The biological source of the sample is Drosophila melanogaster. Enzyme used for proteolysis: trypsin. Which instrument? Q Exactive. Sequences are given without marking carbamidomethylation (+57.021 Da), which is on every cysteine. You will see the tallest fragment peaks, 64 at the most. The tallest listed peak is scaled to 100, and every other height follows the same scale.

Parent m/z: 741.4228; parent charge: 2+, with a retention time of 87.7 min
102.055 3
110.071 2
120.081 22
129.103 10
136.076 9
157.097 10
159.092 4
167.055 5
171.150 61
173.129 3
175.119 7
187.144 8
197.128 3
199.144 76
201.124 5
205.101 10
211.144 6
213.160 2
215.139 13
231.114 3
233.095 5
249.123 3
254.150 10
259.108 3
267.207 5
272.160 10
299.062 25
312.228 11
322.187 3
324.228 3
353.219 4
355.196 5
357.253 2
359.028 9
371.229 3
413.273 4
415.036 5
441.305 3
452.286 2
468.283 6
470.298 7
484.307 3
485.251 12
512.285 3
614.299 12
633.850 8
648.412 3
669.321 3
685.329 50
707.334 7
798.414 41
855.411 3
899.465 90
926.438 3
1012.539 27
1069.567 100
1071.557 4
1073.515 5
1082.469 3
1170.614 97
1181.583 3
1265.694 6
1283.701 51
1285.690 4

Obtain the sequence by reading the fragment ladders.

Since the precursor at m/z 741.4228 has charge 2+, its neutral mass is 1480.831 Da.

From the C-terminus, the y series, with water plus one proton (19.018) as its origin:
y1 175.119: +156.101 = R
y2 322.187: +147.068 = F
y3 485.251: +163.064 = Y
y4 614.299: +129.048 = E
y5 685.329: +71.030 = A
y6 798.414: +113.085 = L/I
y7 899.465: +101.051 = T
y8 1012.539: +113.074 = L/I
y9 1069.567: +57.028 = G
y10 1170.614: +101.047 = T
y11 1283.701: +113.087 = L/I
What is left from the last y ion to MH+: 198.14 = tentatively V + V

Stepping through the b ions from the N-terminus, beginning from a proton (1.007):
b2 199.144: +198.137 = tentatively V + V
b3 312.228: +113.084 = L/I
b4 413.273: +101.045 = T
b5 470.298: +57.025 = G

Together the steps give [198.137 Da]LTGLTLAEYFR, with each open stretch written as its mass. Any L could be I.

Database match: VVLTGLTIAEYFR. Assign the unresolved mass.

- VV: calculated 198.137, observed 198.137
Total: 1480.829 Da calculated, 1480.831 Da from the precursor.

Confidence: 99%
Annotation:
  175.12 y1 +R
  322.19 y2 +F
  485.25 y3 +Y
  614.30 y4 +E
  685.33 y5 +A
  798.41 y6 +I
  899.47 y7 +T
  1012.54 y8 +L
  1069.57 y9 +G
  1170.61 y10 +T
  1283.70 y11 +L
  199.14 b2 +VV
  312.23 b3 +L
  413.27 b4 +T
  470.30 b5 +G
  1265.69 y11-18
  452.29 b5-18
  171.15 a2
  187.14 int. LT-28
  197.13 int. LT-18
  213.16 int. VL
  215.14 int. LT
  254.15 int. LTG-18
  272.16 int. LTG
  371.23 int. VLTG
  102.06 immonium E
  120.08 immonium F
  136.08 immonium Y